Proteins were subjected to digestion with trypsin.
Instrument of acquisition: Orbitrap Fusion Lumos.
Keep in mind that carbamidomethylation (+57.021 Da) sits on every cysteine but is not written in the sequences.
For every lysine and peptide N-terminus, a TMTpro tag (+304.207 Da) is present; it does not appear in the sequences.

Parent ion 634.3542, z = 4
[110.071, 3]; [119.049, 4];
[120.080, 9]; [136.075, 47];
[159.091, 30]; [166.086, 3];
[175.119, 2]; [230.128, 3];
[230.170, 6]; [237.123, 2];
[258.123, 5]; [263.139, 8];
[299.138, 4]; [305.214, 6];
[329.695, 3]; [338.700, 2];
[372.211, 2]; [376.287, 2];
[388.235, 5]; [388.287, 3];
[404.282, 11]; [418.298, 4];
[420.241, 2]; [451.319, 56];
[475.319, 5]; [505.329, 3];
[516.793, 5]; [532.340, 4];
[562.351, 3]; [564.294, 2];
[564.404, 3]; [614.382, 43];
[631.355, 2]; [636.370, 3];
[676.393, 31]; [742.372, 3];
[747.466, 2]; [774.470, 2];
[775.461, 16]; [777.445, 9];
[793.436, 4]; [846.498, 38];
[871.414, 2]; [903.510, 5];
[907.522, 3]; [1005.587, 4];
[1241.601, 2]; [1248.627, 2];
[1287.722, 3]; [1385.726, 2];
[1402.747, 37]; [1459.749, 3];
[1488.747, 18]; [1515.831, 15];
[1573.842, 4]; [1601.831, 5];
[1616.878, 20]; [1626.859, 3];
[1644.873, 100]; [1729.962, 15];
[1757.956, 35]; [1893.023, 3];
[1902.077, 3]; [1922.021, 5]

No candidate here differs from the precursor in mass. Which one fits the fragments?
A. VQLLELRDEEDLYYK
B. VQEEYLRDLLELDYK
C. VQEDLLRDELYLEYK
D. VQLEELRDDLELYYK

Answer: D
Compare the matched b and y ions: 7 for A, 5 for B, 8 for C and 12 for D.

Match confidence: 99%
Interpreted peaks:
- 1644.873: b11
- 451.319: y1
- 136.075: imm(Y)
- 614.382: y2
- 1402.747: b9
- 1757.956: b12
- 1616.878: a11
- 1729.962: a12
- 1515.831: b10
- 404.282: b1
- 777.445: y3
- 305.214: whole tag
- 903.510: b5
- 532.340: b2
- 1287.722: b8
- 1626.859: b11-H2O
- 376.287: a1
- 774.470: b4
- 1385.726: b9-NH3